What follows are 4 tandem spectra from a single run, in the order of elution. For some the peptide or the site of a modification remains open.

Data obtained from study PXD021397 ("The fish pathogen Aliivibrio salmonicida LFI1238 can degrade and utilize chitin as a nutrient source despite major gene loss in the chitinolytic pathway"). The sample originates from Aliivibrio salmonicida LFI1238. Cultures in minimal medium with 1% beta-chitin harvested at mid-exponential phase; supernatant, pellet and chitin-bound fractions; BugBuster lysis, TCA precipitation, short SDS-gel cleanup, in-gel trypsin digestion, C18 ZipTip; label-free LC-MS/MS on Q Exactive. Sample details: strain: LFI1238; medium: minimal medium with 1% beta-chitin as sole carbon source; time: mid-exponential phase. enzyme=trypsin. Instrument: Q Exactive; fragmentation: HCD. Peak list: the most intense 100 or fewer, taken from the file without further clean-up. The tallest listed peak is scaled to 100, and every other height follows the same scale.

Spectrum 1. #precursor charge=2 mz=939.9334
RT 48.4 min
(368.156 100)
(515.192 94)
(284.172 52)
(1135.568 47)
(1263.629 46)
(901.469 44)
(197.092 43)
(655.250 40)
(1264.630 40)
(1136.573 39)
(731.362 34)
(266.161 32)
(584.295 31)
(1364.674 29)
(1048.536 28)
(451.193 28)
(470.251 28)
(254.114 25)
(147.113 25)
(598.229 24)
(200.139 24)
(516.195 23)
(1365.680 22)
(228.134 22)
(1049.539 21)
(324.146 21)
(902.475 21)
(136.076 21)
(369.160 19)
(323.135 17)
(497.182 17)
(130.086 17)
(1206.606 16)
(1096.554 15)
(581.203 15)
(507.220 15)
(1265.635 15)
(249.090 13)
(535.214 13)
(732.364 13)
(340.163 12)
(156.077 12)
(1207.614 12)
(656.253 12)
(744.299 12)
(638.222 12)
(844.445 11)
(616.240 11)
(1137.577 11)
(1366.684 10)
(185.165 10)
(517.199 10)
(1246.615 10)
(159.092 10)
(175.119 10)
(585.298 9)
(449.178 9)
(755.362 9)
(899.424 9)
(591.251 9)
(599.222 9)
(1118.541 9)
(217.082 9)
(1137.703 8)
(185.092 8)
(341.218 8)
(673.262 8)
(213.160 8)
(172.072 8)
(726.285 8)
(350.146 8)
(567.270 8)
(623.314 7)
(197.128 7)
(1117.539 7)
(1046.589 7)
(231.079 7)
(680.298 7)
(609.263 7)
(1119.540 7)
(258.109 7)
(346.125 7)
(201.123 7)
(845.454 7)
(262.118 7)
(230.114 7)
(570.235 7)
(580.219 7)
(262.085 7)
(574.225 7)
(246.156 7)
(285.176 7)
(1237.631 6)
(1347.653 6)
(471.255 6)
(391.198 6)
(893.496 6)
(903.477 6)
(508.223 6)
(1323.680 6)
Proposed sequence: VN(-17.03)GNM(+15.99)TGASFGLFNWHK (moderate)
Measured neutral mass: 1877.852 Da
Fragment ions: [(130.09, "y1-NH3"), (147.11, "y1"), (159.09, "immonium W"), (172.07, "internal GN"), (197.09, "b2"), (230.11, "internal TGA"), (231.08, "internal M(+15.99)T-H2O"), (249.09, "internal M(+15.99)T"), (254.11, "b3"), (262.09, "internal NM(+15.99)"), (262.12, "internal FN"), (266.16, "y2-H2O"), (284.17, "y2"), (285.18, "y2 isotope"), (324.15, "internal WH"), (340.16, "a4"), (350.15, "b4-H2O"), (368.16, "b4"), (369.16, "b4 isotope"), (451.19, "b5-CH4SO"), (470.25, "y3"), (471.26, "y3 isotope"), (497.18, "b5-H2O"), (515.19, "b5"), (516.20, "b5 isotope"), (517.20, "b5 2nd isotope"), (567.27, "y4-NH3"), (584.30, "y4"), (585.30, "y4 isotope"), (598.23, "b6-H2O"), (609.26, "b7-CH4SO"), (616.24, "b6"), (623.31, "y11-H2O++"), (655.25, "b7-H2O"), (656.25, "b7-H2O isotope"), (673.26, "b7"), (680.30, "b8-CH4SO"), (726.29, "b8-H2O"), (731.36, "y5"), (732.36, "y5 isotope"), (744.30, "b8"), (844.45, "y6"), (845.45, "y6 isotope"), (901.47, "y7"), (902.48, "y7 isotope"), (903.48, "y7 2nd isotope"), (1048.54, "y8"), (1049.54, "y8 isotope"), (1118.54, "y9-NH3"), (1119.54, "y9-NH3 isotope"), (1135.57, "y9"), (1136.57, "y9 isotope"), (1137.58, "y9 2nd isotope"), (1206.61, "y10"), (1207.61, "y10 isotope"), (1263.63, "y11"), (1264.63, "y11 isotope"), (1265.64, "y11 2nd isotope"), (1347.65, "y12-NH3"), (1364.67, "y12"), (1365.68, "y12 isotope"), (1366.68, "y12 2nd isotope")]

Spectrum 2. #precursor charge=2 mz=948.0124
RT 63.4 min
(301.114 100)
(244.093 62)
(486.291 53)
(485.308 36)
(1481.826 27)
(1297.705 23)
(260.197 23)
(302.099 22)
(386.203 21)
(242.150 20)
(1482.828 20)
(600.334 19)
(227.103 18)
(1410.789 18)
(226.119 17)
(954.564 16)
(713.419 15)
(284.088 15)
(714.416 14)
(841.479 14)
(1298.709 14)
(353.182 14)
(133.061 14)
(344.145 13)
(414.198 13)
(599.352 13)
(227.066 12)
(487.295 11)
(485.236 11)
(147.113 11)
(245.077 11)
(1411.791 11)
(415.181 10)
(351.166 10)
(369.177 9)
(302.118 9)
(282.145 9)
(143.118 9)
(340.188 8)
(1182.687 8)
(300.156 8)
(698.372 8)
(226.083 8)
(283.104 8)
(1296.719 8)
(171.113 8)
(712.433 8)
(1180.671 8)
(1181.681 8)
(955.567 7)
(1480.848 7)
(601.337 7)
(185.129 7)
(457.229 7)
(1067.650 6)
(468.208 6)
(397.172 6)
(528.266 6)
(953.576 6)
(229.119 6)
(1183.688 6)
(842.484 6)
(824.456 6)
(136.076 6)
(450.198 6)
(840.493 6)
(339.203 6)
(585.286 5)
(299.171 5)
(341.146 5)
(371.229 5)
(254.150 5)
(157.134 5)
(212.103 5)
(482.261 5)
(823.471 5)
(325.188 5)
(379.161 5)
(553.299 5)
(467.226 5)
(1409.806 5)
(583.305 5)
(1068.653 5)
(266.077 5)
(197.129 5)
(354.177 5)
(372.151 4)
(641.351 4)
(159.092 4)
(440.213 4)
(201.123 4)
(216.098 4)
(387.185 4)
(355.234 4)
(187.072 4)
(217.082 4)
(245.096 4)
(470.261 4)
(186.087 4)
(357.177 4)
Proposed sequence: DQGIALDDLLQLN(+0.98)PQIK (weak); else DQGIALDDLLQLNPQ(+0.98)IK (weak)
Same sequence; the site is what is uncertain.
Measured neutral mass: 1894.010 Da
Fragment ions (top candidate): [(143.12, "internal GI-CO"), (147.11, "y1"), (157.13, "internal IA-CO"), (171.11, "internal GI"), (185.13, "internal IA"), (186.09, "internal QG"), (201.12, "internal LD-CO"), (216.10, "a2"), (226.08, "b2-H2O"), (226.12, "internal PQ"), (227.07, "b2-NH3"), (229.12, "internal LD"), (242.15, "internal LQ"), (244.09, "b2"), (245.10, "b2 isotope"), (260.20, "y2"), (283.10, "b3-H2O"), (284.09, "b3-NH3"), (299.17, "internal QGI"), (300.16, "internal ALD"), (301.11, "b3"), (302.12, "b3 isotope"), (339.20, "internal PQI"), (341.15, "internal N(+0.98)PQ"), (344.15, "internal LDD"), (355.23, "internal LLQ"), (357.18, "internal QLN(+0.98)"), (371.23, "y3-NH3"), (386.20, "a4"), (397.17, "b4-NH3"), (414.20, "b4"), (415.18, "internal ALDD"), (457.23, "internal LDDL"), (467.23, "b5-H2O"), (468.21, "b5-NH3"), (470.26, "internal DLLQ"), (485.24, "b5"), (485.31, "y4"), (583.31, "y5-NH3"), (600.33, "y5"), (601.34, "y5 isotope"), (713.42, "y6"), (714.42, "y6 isotope"), (824.46, "y7-NH3"), (841.48, "y7"), (842.48, "y7 isotope"), (954.56, "y8"), (955.57, "y8 isotope"), (1067.65, "y9"), (1068.65, "y9 isotope"), (1297.71, "y11"), (1298.71, "y11 isotope"), (1410.79, "y12"), (1411.79, "y12 isotope"), (1481.83, "y13"), (1482.83, "y13 isotope")]

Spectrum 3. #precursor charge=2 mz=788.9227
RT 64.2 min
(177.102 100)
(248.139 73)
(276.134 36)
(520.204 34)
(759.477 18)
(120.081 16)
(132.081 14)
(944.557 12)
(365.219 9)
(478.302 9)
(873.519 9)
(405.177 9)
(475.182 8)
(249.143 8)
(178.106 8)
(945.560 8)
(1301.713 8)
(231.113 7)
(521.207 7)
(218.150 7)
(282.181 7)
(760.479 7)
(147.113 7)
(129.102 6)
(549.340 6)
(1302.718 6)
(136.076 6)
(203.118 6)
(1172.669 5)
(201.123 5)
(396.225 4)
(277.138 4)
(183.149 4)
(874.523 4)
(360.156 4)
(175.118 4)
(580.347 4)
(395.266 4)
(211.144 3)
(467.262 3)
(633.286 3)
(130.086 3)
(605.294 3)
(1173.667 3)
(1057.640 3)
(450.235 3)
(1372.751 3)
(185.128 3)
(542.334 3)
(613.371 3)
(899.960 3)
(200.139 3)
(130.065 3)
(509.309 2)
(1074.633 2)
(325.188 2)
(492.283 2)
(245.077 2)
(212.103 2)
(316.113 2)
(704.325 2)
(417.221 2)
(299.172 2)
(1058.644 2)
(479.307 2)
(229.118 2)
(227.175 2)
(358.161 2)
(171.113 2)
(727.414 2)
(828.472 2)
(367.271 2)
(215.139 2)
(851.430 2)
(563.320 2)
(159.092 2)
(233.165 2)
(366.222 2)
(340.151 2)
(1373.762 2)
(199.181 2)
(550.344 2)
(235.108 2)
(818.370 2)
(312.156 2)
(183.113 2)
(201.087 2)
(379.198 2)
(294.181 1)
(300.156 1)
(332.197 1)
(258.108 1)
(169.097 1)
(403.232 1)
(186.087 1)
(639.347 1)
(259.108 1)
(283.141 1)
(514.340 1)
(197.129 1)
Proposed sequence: (+57.02)-FAEDIANPLALFAK (strong)
Precursor mass error: +0.7 ppm; Measured neutral mass: 1575.831 Da
Fragment ions: [(120.08, "immonium F"), (129.10, "y1-H2O"), (130.09, "y1-NH3"), (147.11, "y1"), (177.10, "a1"), (178.11, "a1 isotope"), (183.15, "internal PL-CO"), (185.13, "internal IA"), (186.09, "internal AN"), (200.14, "y2-H2O"), (201.09, "internal AE"), (201.12, "y2-NH3"), (211.14, "internal PL"), (212.10, "internal NP"), (218.15, "y2"), (229.12, "internal DI"), (245.08, "internal ED"), (248.14, "a2"), (249.14, "a2 isotope"), (276.13, "b2"), (277.14, "b2 isotope"), (282.18, "internal PLA"), (283.14, "internal ANP"), (299.17, "internal IAN"), (300.16, "internal DIA"), (316.11, "internal AED"), (325.19, "internal NPL"), (332.20, "internal ALF"), (340.15, "internal EDI-H2O"), (358.16, "internal EDI"), (365.22, "y3"), (366.22, "y3 isotope"), (395.27, "internal PLAL"), (396.23, "internal IANP"), (403.23, "internal ALFA"), (405.18, "b3"), (478.30, "y4"), (479.31, "y4 isotope"), (520.20, "b4"), (521.21, "b4 isotope"), (542.33, "internal PLALF"), (549.34, "y5"), (550.34, "y5 isotope"), (605.29, "a5"), (613.37, "internal PLALFA"), (633.29, "b5"), (704.33, "b6"), (759.48, "y7"), (760.48, "y7 isotope"), (818.37, "b7"), (873.52, "y8"), (874.52, "y8 isotope"), (944.56, "y9"), (945.56, "y9 isotope"), (1057.64, "y10"), (1058.64, "y10 isotope"), (1172.67, "y11"), (1173.67, "y11 isotope"), (1301.71, "y12"), (1302.72, "y12 isotope"), (1372.75, "y13"), (1373.76, "y13 isotope")]

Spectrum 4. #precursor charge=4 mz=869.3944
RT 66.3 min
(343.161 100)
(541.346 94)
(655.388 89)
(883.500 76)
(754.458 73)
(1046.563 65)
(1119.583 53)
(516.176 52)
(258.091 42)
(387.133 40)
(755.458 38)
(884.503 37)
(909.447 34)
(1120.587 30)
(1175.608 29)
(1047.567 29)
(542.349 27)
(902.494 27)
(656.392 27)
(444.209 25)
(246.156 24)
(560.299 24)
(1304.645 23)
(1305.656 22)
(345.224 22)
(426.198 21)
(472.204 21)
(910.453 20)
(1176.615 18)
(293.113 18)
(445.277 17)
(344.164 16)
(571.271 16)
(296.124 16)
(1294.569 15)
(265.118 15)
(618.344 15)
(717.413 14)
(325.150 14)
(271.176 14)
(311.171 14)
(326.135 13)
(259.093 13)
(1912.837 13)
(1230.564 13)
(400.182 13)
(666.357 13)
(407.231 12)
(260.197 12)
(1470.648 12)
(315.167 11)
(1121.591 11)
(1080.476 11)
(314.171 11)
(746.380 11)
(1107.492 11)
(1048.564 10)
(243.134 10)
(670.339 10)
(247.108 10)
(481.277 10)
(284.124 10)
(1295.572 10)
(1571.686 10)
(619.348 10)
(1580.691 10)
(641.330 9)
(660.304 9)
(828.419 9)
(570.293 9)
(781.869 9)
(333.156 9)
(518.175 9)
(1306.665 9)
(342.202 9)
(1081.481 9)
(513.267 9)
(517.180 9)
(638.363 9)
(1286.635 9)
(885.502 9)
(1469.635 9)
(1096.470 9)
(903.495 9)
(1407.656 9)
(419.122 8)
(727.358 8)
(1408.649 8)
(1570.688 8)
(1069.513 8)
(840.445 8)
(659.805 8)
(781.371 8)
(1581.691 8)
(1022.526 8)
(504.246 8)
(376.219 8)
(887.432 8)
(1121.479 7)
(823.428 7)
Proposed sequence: NDLTYAENFLHMMFANPC(+57.02)EEYEVNPVVAR via the M+1 peak (moderate); else NDLTYAENFLHMMFAN(+0.98)PC(+57.02)EEYEVNPVVAR (very weak)
Either deamidation, or the instrument picked a heavier isotope.
Measured neutral mass: 3473.548 Da (M+1 peak)
Fragment ions (top candidate): [(246.16, "y2"), (247.11, "internal TY-H2O"), (258.09, "internal PC(+57.02)"), (259.09, "internal EE"), (265.12, "internal TY"), (271.18, "y5++"), (293.11, "internal EY"), (311.17, "internal VNP"), (315.17, "a3"), (325.15, "b3-H2O"), (326.14, "b3-NH3"), (333.16, "internal FAN"), (343.16, "b3"), (344.16, "b3 isotope"), (345.22, "y3"), (387.13, "internal PC(+57.02)E"), (419.12, "internal C(+57.02)EE"), (426.20, "b4-H2O"), (444.21, "b4"), (504.25, "internal ENFL"), (516.18, "internal PC(+57.02)EE"), (517.18, "internal PC(+57.02)EE isotope"), (541.35, "y5"), (542.35, "y5 isotope"), (638.36, "y6-NH3"), (655.39, "y6"), (656.39, "y6 isotope"), (659.81, "b11++"), (660.30, "b6-H2O"), (754.46, "y7"), (755.46, "y7 isotope"), (781.37, "y13++"), (781.87, "y13++ isotope"), (883.50, "y8"), (884.50, "y8 isotope"), (885.50, "y8 2nd isotope"), (1046.56, "y9"), (1047.57, "y9 isotope"), (1048.56, "y9 2nd isotope"), (1175.61, "y10"), (1176.62, "y10 isotope"), (1286.64, "y11-H2O"), (1304.65, "y11"), (1305.66, "y11 isotope"), (1306.67, "y11 2nd isotope"), (1580.69, "b13"), (1581.69, "b13 isotope"), (1912.84, "b16")]